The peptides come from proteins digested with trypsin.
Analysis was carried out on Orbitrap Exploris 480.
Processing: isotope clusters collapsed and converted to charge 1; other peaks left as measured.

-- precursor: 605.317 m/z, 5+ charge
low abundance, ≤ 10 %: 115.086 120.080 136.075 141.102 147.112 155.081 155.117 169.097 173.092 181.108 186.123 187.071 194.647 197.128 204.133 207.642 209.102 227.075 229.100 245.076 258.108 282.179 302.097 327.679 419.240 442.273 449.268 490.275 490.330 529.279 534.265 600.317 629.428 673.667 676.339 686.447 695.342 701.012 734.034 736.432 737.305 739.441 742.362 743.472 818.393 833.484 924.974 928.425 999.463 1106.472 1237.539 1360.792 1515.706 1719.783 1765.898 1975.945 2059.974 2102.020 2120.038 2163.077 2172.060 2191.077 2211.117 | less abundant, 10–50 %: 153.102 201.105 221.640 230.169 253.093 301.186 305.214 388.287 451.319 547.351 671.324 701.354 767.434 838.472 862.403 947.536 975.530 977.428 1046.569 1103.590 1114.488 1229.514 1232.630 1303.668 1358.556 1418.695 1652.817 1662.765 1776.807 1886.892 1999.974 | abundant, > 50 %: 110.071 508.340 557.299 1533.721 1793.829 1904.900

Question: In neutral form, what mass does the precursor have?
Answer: It is 3021.549 Da, since (m/z − 1.00728) × 5 gives that value.

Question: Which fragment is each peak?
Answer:
y1+	451.319
y2+	508.340
y4+	736.432
y5+	833.484
b2+	253.093
b5+	534.265
b6+	671.324
b7+	742.362
b9+	928.425
b10+	999.463
b11+	1114.488
b12+	1229.514
b13+	1358.556
b16+	1904.900
y2-H2O+	490.330
y16-H2O++	1103.590
b16-H2O+	1886.892
b17-H2O+	1999.974
b18-NH3+	2102.020
b19-H2O+	2172.060
internal-AGE	258.108
internal-PLA	282.179
internal-ADD	302.097
internal-PLAH	419.240
internal-PLAHA	490.275
internal-GGK(tmtpro)	547.351
imm(H)	110.071
tag ion	305.214

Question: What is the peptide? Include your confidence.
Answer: HDPLAHAGEADDEGGK(tmtpro)LTAPMPGK(tmtpro) [0.99]

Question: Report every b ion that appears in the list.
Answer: b2, b5, b6, b7, b9, b10, b11, b12, b13 and b16.

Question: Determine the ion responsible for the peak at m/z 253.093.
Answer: m/z 253.093 is labelled b2+, which refers to the first 2 residues (HD), charge 1+.

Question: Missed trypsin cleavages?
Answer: n = 1; after K16.

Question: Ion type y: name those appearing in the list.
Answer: y1, y2, y4 and y5.